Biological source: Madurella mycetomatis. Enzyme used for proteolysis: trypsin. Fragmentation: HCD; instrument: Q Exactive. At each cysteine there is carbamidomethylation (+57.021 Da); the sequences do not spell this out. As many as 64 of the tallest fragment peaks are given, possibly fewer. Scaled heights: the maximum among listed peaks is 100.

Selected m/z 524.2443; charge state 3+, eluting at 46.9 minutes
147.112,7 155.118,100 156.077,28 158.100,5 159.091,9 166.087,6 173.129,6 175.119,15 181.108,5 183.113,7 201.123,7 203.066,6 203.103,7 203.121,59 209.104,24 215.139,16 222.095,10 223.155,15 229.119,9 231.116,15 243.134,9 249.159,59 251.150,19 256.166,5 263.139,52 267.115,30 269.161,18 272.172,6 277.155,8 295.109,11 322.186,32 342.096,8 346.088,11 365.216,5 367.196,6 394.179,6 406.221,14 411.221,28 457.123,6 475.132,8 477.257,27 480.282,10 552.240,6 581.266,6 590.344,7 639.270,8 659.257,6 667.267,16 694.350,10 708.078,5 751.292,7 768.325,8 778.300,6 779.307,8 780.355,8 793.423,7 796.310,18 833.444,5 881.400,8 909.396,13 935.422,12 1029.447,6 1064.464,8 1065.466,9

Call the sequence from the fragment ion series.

Taking the precursor at m/z 524.2443 with its charge of 3+, we get a neutral mass of 1569.711 Da.

Reading the y ions from the C-terminus, with water plus a proton (19.018) as the start:
y1 156.077: +137.059 = H
y2 269.161: +113.084 = L/I
y3 406.221: +137.060 = H
y4 477.257: +71.036 = A
y5 590.344: +113.087 = L/I
y(n) 935.422: +345.078 = unidentified residues
y(n) 1064.464: +129.042 = E
MH+ exceeds the last y ion by 506.25, corresponding to unidentified residues

b ladder from the N-terminus, baseline proton = 1.007:
b2 231.116: +230.109 = a gap that could be E + T, or M + V
b3 394.179: +163.063 = Y

Across the two ladders, b 394.179 to the complement of y 1064.464: 113.08 = L/I

Result: [230.109]YLE[345.078]LAHLH, incomplete where a mass is shown. Leu and Ile weigh the same, so both are written L.

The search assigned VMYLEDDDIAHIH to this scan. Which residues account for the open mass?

The gap of 230.109 is VM, calculated 230.109.
The gap of 345.078 is DDD, calculated 345.081.
The whole peptide comes to 1569.713 Da, against 1569.711 measured.

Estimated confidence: 99%
Annotated peaks: 156.077 y1 | 203.121 a2 | 231.116 b2 | 251.150 y2-18 | 269.161 y2 | 322.186 int IAH | 346.088 int DDD | 394.179 b3 | 406.221 y3 | 475.132 int EDDD | 477.257 y4 | 590.344 y5 | 935.422 y8 | 1064.464 y9 | 1065.466 y9 M+1